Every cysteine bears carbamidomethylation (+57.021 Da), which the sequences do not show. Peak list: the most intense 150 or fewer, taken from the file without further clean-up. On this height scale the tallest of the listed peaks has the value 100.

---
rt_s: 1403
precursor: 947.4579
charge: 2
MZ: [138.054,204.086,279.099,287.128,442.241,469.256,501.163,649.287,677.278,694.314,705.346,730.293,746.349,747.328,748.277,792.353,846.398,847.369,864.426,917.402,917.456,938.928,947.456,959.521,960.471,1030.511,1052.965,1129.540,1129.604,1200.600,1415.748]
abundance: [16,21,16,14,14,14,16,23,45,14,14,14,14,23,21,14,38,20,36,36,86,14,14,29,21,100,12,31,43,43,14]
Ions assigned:
279.099 b2
677.278 b6-NH3
694.314 b6
705.346 y6
747.328 b7-H2O
846.398 b8-H2O
847.369 b8-NH3
864.426 b8
938.928 precursor-NH3^2+
960.471 b9-NH3
1030.511 y9
1200.600 y11
Top hit: YDVTNTAVLPDNTVDEK (confidence 0.90)
Modified residues: none; Formula: C81H128N20O32; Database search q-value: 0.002; Neutral mass: 1892.901 Da; Order not fixed by the main ion series: Y1-D2, V3-T6, A7-V8, L9-D11, N12-K17

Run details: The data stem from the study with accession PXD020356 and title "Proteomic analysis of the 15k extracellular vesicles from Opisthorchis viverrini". Sampled organism(s): Opisthorchis viverrini. The study characterises the proteome of the larger extracellular vesicles (microvesicles pelleting at 15,000 g) released by the liver fluke Opisthorchis viverrini. Vesicles were split into surface-exposed peptides, luminal cargo and membrane-associated proteins, and each fraction was analysed by LC-MS/MS. Peptides were produced with trypsin as the protease. The instrument was TripleTOF 6600.